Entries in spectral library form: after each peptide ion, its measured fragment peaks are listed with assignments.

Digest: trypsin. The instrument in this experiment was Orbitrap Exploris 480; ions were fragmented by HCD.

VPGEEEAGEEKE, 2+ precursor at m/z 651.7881
m/z 120.081 (I 13)
m/z 129.102 (I 4)
m/z 147.113 (I 4)
m/z 155.082 (I 2) (int(PG))
m/z 169.134 (I 5) (a2)
m/z 175.119 (I 4)
m/z 197.128 (I 4) (b2)
m/z 258.145 (I 3) (y2-H2O)
m/z 274.120 (I 7)
m/z 276.156 (I 4) (y2)
m/z 277.119 (I 5)
m/z 284.124 (I 3) (int(PGE))
m/z 292.128 (I 2)
m/z 406.162 (I 2)
m/z 413.167 (I 3) (int(PGEE))
m/z 421.172 (I 3)
m/z 462.220 (I 3)
m/z 496.263 (I 26)
m/z 497.259 (I 3)
m/z 506.230 (I 3)
m/z 533.255 (I 3)
m/z 538.300 (I 3)
m/z 579.762 (I 6)
m/z 593.250 (I 4) (y11-H2O++)
m/z 602.255 (I 100) (y11++)
m/z 625.308 (I 9)
m/z 634.294 (I 4)
m/z 635.315 (I 18)
m/z 642.777 (I 4) (p-H2O++)
m/z 662.300 (I 4) (y6)
m/z 753.363 (I 13)
m/z 791.337 (I 4) (y7)
m/z 864.397 (I 2)
m/z 882.407 (I 17)
m/z 920.386 (I 6) (y8)
m/z 1011.451 (I 9)
m/z 1027.427 (I 2) (b10)
m/z 1049.423 (I 4) (y9)
m/z 1106.448 (I 22) (y10)
m/z 1203.508 (I 6) (y11)
Match confidence: firm

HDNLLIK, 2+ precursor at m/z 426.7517
m/z 101.108 (I 4) (imm. K)
m/z 110.071 (I 38) (imm. H)
m/z 129.102 (I 40) (y1-H2O)
m/z 130.086 (I 24) (y1-NH3)
m/z 147.113 (I 42) (y1)
m/z 198.125 (I 6)
m/z 224.176 (I 5)
m/z 242.187 (I 7) (y2-H2O)
m/z 253.094 (I 12) (b2)
m/z 260.197 (I 15) (y2)
m/z 269.161 (I 42)
m/z 294.182 (I 3)
m/z 297.158 (I 3) (b5++)
m/z 299.172 (I 3)
m/z 323.206 (I 7)
m/z 343.162 (I 9) (int(DNL))
m/z 349.127 (I 3) (b3-H2O)
m/z 365.219 (I 16)
m/z 366.251 (I 3)
m/z 367.137 (I 12) (b3)
m/z 373.279 (I 3) (y3)
m/z 382.246 (I 20)
m/z 393.214 (I 5)
m/z 398.288 (I 12)
m/z 399.278 (I 4)
m/z 410.240 (I 100)
m/z 452.225 (I 11) (a4)
m/z 456.244 (I 5) (int(DNLL))
m/z 480.130 (I 3)
m/z 480.221 (I 62) (b4)
m/z 518.781 (I 6)
m/z 565.308 (I 17) (a5)
m/z 575.298 (I 3) (b5-H2O)
m/z 576.279 (I 5) (b5-NH3)
m/z 593.185 (I 3)
m/z 593.305 (I 65) (b5)
m/z 600.410 (I 5) (y5)
m/z 678.396 (I 6) (a6)
m/z 706.387 (I 9) (b6)
m/z 715.432 (I 17) (y6)
Match confidence: firm

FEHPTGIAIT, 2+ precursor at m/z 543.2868
m/z 102.055 (I 6) (y1-H2O)
m/z 110.071 (I 6) (imm. H)
m/z 120.066 (I 31) (y1)
m/z 120.081 (I 14) (imm. F)
m/z 157.134 (I 4) (int(IA-CO))
m/z 173.092 (I 8)
m/z 185.129 (I 4) (int(IA))
m/z 213.088 (I 6)
m/z 229.155 (I 33)
m/z 230.115 (I 7)
m/z 233.150 (I 12) (y2)
m/z 244.130 (I 12)
m/z 263.122 (I 4)
m/z 314.171 (I 3)
m/z 315.175 (I 5)
m/z 344.183 (I 13)
m/z 345.185 (I 23)
m/z 377.698 (I 10)
m/z 378.149 (I 4)
m/z 394.174 (I 4)
m/z 397.133 (I 3)
m/z 413.216 (I 7)
m/z 414.179 (I 19) (b3)
m/z 440.254 (I 6) (int(PTGIA))
m/z 534.276 (I 3) (p-H2O++)
m/z 577.310 (I 4)
m/z 592.269 (I 5)
m/z 669.302 (I 7) (b6)
m/z 670.324 (I 3)
m/z 698.355 (I 5)
m/z 740.339 (I 4)
m/z 754.394 (I 6) (a7)
m/z 782.384 (I 28) (b7)
m/z 825.424 (I 10) (a8)
m/z 835.411 (I 7) (b8-H2O)
m/z 853.422 (I 100) (b8)
m/z 856.329 (I 4)
m/z 926.455 (I 3)
m/z 938.504 (I 3) (y9)
m/z 966.507 (I 12) (b9)
Match confidence: firm

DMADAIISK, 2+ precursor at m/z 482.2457
m/z 104.053 (I 10) (imm. M)
m/z 120.081 (I 3)
m/z 129.102 (I 7) (y1-H2O)
m/z 136.076 (I 2)
m/z 147.113 (I 5) (y1)
m/z 153.067 (I 4)
m/z 166.087 (I 3)
m/z 171.077 (I 61)
m/z 175.120 (I 3)
m/z 186.087 (I 5)
m/z 215.139 (I 4)
m/z 216.136 (I 3) (y2-H2O)
m/z 219.080 (I 100) (a2)
m/z 229.065 (I 3) (b2-H2O)
m/z 234.145 (I 20) (y2)
m/z 241.130 (I 12)
m/z 243.135 (I 2)
m/z 247.075 (I 31) (b2)
m/z 258.109 (I 9) (int(ADA))
m/z 300.155 (I 8) (int(DAI))
m/z 306.161 (I 3)
m/z 312.192 (I 3)
m/z 318.112 (I 4) (b3)
m/z 343.198 (I 8)
m/z 347.229 (I 22) (y3)
m/z 365.704 (I 4)
m/z 371.193 (I 22) (int(ADAI))
m/z 413.239 (I 3) (int(DAII))
m/z 421.186 (I 4)
m/z 456.284 (I 3)
m/z 460.315 (I 5) (y4)
m/z 484.279 (I 5)
m/z 504.178 (I 3) (b5)
m/z 531.351 (I 16) (y5)
m/z 607.265 (I 4)
m/z 646.377 (I 36) (y6)
m/z 717.415 (I 95) (y7)
m/z 730.399 (I 3)
m/z 763.404 (I 2)
m/z 850.439 (I 3)
Match confidence: firm